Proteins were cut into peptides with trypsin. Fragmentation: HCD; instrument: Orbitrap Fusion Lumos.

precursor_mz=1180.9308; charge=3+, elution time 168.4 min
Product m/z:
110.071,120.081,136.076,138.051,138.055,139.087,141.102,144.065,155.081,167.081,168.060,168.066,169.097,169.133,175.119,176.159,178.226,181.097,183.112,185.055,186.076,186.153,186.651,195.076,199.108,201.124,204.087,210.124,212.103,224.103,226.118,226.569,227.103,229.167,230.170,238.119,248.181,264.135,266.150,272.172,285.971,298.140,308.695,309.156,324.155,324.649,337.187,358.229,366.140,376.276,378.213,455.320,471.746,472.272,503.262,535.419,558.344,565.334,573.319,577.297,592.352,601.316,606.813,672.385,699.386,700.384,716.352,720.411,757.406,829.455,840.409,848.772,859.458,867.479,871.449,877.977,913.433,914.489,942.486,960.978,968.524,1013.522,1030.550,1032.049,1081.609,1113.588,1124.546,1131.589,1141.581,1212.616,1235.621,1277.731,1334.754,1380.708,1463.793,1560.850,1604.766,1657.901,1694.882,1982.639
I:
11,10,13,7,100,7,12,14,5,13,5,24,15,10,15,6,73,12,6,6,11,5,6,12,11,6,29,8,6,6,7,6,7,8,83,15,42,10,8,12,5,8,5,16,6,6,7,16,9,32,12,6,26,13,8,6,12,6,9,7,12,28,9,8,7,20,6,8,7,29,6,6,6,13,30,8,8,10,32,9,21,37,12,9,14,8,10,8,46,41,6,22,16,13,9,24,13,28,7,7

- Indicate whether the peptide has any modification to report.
  Yes, this peptide carries a TMT 6/10/11-plex tag on the N-terminus, phosphorylation on S17 and a TMT 6/10/11-plex tag on K31.

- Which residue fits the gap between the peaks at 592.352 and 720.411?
  Peak-to-peak difference 128.059; matches glutamine (Q), residue mass 128.059.

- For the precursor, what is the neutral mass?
  The calculation (m/z − 1.00728) × 3 returns 3539.771 Da.

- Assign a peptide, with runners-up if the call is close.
  (tmt)-GGQEVGNAAQAPAPAAS(ph)PPPEGPVLTFQSEK(tmt) (very strong)

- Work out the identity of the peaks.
  376.276 y(1)+
592.352 y(3)+
720.411 y(4)+
867.479 y(5)+
968.524 y(6)+
1081.609 y(7)+
1277.731 y(9)+
1334.754 y(10)+
1463.793 y(11)+
1560.850 y(12)+
1657.901 y(13)+
829.455 y(13)++
877.977 y(14)++
472.272 b(3)+
601.316 b(4)+
700.384 b(5)+
757.406 b(6)+
871.449 b(7)+
942.486 b(8)+
1013.522 b(9)+
1141.581 b(10)+
1212.616 b(11)+
1380.708 b(13)+
1032.049 y(18)-H3PO4++
1124.546 b(10)-NH3+
573.319 a(4)+
672.385 a(5)+
914.489 a(8)+
1113.588 a(10)+
266.150 internal-PAP
324.155 internal-PPE
337.187 internal-APAP
577.297 internal-PPEGPV
120.081 immonium F
230.170 whole tag

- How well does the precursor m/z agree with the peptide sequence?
  Error in ppm: +0.1 (calculated m/z 1180.9307).

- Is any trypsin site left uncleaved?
  None were missed.

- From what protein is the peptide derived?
  Menin (Men1, O88559), residues 528 to 558.